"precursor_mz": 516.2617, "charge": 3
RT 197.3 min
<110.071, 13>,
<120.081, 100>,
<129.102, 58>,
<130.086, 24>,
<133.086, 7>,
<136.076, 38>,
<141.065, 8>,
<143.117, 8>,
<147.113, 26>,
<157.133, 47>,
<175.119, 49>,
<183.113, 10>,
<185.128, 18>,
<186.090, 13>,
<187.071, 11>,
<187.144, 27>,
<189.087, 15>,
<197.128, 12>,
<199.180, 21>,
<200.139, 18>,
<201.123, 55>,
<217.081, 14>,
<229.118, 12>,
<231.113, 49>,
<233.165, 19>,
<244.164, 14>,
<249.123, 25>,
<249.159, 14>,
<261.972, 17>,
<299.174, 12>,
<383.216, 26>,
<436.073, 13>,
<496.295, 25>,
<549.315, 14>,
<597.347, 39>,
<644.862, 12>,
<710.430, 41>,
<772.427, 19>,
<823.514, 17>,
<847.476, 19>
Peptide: EFADC(cam)TILTIAHR
Chance of being right: 99%
Mods: carbamidomethylation on C5; Intensity explained: 36%; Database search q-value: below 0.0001; Observed mass: 1545.763 Da; Order not shown by the fragments: E1-T6, A11-H12
Identified fragments:
- 110.071: imm H
- 120.081: imm F
- 175.119: y1
- 249.123: a2
- 299.174: y5^2
- 383.216: y3
- 496.295: y4
- 597.347: y5
- 710.430: y6
- 823.514: y7

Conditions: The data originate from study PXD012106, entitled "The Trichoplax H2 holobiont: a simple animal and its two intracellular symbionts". Sampled organism(s): Trichoplax sp. H2. Metaproteomics of whole Trichoplax H2 animals hosting two intracellular bacterial symbionts. Pooled samples of 10 or 30 individuals were analysed to characterise symbiont physiology. No experimental contrast between conditions is designed. Conditions of this sample: material: whole animals. The protease here was trypsin. MS2 spectra: HCD, acquired on Q Exactive.